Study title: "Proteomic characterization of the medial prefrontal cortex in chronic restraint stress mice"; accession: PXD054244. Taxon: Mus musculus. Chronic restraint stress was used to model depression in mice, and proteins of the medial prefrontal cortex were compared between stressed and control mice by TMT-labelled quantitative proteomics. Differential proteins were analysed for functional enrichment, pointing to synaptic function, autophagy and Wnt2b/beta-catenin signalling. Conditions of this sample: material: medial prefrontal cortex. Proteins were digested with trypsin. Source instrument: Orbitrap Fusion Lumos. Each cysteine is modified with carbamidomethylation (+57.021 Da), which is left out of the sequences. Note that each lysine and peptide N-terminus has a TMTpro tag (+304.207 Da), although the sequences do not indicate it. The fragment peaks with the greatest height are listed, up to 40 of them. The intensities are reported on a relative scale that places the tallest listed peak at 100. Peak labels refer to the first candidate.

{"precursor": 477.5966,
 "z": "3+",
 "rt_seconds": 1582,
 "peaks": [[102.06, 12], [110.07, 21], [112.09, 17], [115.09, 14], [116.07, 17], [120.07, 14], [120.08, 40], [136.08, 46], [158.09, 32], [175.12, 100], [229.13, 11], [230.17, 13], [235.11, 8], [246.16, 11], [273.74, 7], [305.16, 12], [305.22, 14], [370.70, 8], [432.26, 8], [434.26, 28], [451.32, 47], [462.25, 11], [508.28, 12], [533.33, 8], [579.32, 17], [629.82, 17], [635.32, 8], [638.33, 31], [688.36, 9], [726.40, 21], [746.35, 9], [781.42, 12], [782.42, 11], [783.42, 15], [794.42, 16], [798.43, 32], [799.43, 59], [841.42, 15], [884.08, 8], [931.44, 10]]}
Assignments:
y1	175.12
y2	246.16
y4	508.28
y5	579.32
y6	726.40
y7	841.42
b1	434.26
b5++	462.25
y1-NH3	158.09
y2-NH3	229.13
b3-NH3	688.36
internal-AY	235.11
imm(E)	102.06
imm(R-NH3)	112.09
imm(F)	120.08
imm(Y)	136.08
First choice: ERDFAYVAR - 0.99
PTMs: only the fixed ones
Calculated mass: 1429.7639 Da
Precursor mass error: +2.9 ppm
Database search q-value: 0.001
Stretches of unproven order: Y6-V7